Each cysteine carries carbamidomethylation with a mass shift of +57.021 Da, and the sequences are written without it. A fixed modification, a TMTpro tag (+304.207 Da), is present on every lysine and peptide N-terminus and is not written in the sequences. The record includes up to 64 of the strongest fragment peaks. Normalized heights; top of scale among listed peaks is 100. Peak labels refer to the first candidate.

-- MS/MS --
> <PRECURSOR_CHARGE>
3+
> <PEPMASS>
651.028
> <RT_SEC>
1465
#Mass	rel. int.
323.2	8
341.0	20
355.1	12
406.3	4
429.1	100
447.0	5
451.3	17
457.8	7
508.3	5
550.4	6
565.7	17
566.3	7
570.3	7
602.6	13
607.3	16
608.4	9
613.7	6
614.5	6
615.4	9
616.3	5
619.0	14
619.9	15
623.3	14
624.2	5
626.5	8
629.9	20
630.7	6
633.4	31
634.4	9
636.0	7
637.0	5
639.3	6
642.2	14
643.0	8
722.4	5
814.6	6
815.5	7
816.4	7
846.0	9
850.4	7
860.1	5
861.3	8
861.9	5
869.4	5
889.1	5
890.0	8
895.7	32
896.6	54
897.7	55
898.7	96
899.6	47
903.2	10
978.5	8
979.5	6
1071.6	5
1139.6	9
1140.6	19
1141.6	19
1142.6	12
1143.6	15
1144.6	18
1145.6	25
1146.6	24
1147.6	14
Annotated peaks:
y1	451.3
y2	508.3
b8-H2O²⁺	633.4
b8²⁺	642.2
b9²⁺	722.4
y6	869.4
b6	1139.6
y9-NH3	1140.6
Match: KGGCAGSGCGK
Est. probability: 75%
Other candidates: none of these (25%)
Neutral mass: 1950.062 Da

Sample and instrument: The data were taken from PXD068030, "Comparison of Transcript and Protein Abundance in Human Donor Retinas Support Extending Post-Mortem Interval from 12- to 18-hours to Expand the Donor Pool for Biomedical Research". The sample is from Homo sapiens. Recorded for this sample: material: retina (macular punch inferior to fovea); mixed in multiplex: post-mortem interval 12 h and 18 h, 7 donors; fraction: high pH fraction 23% acetonitrile. Digest: trypsin. Which instrument and fragmentation? Orbitrap Eclipse and CID. Low-resolution MS/MS; allow 0.5 m/z on fragment masses.